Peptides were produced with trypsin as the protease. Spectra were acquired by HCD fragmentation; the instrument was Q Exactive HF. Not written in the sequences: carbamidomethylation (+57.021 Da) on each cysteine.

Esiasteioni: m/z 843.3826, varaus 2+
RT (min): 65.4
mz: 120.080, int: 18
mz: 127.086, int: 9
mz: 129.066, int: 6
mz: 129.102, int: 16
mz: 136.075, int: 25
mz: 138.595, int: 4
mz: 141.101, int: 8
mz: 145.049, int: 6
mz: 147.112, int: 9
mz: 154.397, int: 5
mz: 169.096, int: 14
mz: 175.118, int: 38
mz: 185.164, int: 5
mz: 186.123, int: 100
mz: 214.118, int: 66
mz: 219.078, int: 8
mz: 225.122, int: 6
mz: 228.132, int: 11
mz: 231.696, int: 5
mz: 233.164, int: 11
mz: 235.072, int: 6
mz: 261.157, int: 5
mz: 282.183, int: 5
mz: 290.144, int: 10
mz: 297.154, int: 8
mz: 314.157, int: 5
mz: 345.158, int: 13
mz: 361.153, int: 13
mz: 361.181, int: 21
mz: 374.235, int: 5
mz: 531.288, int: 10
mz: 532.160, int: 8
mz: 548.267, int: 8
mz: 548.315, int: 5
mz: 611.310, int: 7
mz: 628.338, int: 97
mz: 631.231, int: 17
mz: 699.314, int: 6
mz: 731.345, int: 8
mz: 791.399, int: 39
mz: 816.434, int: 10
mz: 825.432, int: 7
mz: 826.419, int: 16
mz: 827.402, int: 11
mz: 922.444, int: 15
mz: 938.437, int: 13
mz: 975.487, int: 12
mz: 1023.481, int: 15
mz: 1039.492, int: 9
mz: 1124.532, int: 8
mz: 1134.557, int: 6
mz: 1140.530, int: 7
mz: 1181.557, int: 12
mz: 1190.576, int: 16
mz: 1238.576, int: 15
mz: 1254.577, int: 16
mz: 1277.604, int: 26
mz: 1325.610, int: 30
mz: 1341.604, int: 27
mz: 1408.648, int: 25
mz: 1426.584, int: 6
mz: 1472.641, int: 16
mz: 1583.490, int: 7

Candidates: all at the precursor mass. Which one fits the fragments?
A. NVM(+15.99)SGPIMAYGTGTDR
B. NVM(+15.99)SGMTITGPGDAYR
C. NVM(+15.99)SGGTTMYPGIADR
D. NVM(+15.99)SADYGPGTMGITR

Selected: C, NVM(+15.99)SGGTTMYPGIADR. The b and y ions that match come to 8 for A, 7 for B, 14 for C and 6 for D.

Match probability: 98%
Marked peaks:
mz,ion
175.118,y1
290.144,y2
361.181,y3
531.288,y5
628.338,y6
791.399,y7
922.444,y8
1023.481,y9
1124.532,y10
1181.557,y11
1238.576,y12
1325.610,y13
1472.641,y14
214.118,b2
361.153,b3
611.310,y6-NH3
1408.648,y14-CH4SO
297.154,b3-CH4SO
186.123,a2
235.072,internal-M(+15.99)S
136.075,imm. Y